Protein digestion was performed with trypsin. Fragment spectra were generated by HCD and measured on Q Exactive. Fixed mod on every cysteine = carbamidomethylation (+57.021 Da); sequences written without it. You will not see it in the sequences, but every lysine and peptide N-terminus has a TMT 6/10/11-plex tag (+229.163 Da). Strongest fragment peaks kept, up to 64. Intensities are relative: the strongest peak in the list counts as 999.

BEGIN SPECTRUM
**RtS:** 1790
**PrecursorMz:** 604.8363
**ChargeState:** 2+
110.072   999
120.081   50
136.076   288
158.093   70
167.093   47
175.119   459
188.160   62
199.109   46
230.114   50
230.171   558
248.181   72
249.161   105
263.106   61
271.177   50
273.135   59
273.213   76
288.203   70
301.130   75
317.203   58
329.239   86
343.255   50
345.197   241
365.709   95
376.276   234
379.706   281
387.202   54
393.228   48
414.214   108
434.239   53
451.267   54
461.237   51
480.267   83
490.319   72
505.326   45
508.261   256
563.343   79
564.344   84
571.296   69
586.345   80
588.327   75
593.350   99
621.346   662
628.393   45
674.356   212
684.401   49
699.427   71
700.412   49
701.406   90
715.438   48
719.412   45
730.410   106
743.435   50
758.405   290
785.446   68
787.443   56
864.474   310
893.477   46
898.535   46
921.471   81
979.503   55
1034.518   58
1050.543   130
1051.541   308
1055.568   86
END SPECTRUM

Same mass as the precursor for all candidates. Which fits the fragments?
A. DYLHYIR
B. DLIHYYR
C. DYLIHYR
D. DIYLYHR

Best fit: A

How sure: firm
Assignments: 175.12 = y1, 288.20 = y2, 451.27 = y3, 588.33 = y4, 701.41 = y5, 864.47 = y6, 345.20 = b1, 508.26 = b2, 621.35 = b3, 758.41 = b4, 379.71 = b4++, 921.47 = b5, 461.24 = b5++, 158.09 = y1-NH3, 271.18 = y2-NH3, 434.24 = y3-NH3, 571.30 = y4-NH3, 317.20 = a1, 480.27 = a2, 593.35 = a3, 730.41 = a4, 893.48 = a5, 273.14 = int HY-CO, 301.13 = int HY, 414.21 = int YLH, 110.07 = imm. H, 136.08 = imm. Y, 230.17 = intact tag